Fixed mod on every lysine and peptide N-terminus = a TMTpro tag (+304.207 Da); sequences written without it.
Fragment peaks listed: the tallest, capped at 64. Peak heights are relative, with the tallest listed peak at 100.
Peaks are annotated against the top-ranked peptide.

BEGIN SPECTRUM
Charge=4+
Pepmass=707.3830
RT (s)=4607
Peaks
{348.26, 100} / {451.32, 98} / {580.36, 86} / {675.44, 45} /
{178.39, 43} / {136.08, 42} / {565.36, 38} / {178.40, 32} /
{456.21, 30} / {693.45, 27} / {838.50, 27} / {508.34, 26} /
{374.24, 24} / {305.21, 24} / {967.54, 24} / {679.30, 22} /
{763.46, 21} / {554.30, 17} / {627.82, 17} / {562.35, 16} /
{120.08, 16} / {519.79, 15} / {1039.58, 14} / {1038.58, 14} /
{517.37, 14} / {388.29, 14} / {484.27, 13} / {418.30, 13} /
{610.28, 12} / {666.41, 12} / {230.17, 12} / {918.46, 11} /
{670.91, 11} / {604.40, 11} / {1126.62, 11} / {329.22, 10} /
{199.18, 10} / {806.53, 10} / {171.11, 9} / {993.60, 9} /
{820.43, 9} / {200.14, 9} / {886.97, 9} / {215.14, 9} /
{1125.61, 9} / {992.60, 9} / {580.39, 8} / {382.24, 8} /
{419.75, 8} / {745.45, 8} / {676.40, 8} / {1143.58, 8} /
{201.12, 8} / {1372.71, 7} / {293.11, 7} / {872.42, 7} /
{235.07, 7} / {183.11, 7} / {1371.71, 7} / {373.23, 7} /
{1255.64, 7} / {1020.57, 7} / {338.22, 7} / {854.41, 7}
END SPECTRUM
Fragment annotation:
y1 +K: 451.32
y2 +E: 580.36
y3 +I: 693.45
y4 +L: 806.53
y6 +GE: 992.60
b1 +I: 418.30
b2 +V: 517.37
b3 +S: 604.40
b4 +A: 675.44
b5 +Y: 838.50
b6 +E: 967.54
b7 +A: 1038.58
b8 +S: 1125.61
b10 +M[Oxidation]V: 1371.71
y2-H2O: 562.35
y3-H2O++: 338.22
b7-H2O: 1020.57
imm. Y: 136.08
cleaved tag: 305.21
y6 M+1: 993.60
b7 M+1: 1039.58
b10 M+1: 1372.71
Leading candidate: IVSAYEASM[Oxidation]VYSNVGELIEK (0.99)
Mods: oxidation on M9
Molecular formula: C114[13C]14H206N24[15N]4O40S
Precursor error: +0.4 ppm
Protein match: Exosome complex component RRP4 (RRP4, P38792)
Protein's organism: Saccharomyces cerevisiae

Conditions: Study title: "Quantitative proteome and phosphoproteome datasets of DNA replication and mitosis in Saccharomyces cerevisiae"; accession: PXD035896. The sample was obtained from Saccharomyces cerevisiae. Experimental condition: strain: W303; material: cells; genotype: wild type; medium: YEPD (yeast extract, peptone, glucose); method: TMT isobaric labelling. Proteolysis: trypsin. Dissociation method: HCD.